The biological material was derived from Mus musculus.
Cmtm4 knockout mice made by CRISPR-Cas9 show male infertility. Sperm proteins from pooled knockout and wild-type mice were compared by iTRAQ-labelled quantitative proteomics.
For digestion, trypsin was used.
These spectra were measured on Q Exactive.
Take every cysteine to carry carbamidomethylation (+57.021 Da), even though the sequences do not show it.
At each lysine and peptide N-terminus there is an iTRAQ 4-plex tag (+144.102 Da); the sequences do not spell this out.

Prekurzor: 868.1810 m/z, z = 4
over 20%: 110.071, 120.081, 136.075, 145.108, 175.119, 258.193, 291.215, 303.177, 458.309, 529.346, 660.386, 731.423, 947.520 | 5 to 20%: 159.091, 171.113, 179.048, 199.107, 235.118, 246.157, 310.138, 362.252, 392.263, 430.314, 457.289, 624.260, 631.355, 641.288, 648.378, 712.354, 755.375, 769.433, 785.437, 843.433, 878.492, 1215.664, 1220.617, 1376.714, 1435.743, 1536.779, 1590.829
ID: LSLAMAFSFPPDANEQPHSGLDNTHQQTK
Confidence in the match: 90%
Competing matches: none
Mods: only the fixed ones | Elemental formula: C146[13C]6H233N41[15N]2O48S | Calculated monoisotopic mass: 3468.6976 Da | Precursor mass error: -0.8 ppm | Explained intensity: 69% | Cleavages seen: 11 of 28 | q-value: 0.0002 | From protein: Fructose-bisphosphate aldolase (Aldoart1, A6ZI46) | Residues: 16-44 | Measured neutral mass: 3468.695 Da
Fragment assignments:
- 110.071: imm(H)
- 120.081: imm(F)
- 145.108: intact tag
- 171.113: int GL
- 235.118: int PH
- 258.193: b1
- 291.215: y1
- 310.138: int PPD
- 392.263: y2
- 430.314: a3
- 458.309: b3
- 529.346: b4
- 624.260: int PPDANE
- 631.355: y4-NH3
- 648.378: y4
- 660.386: b5
- 731.423: b6
- 755.375: y12²⁺
- 785.437: y5
- 878.492: b7
- 947.520: b8-H2O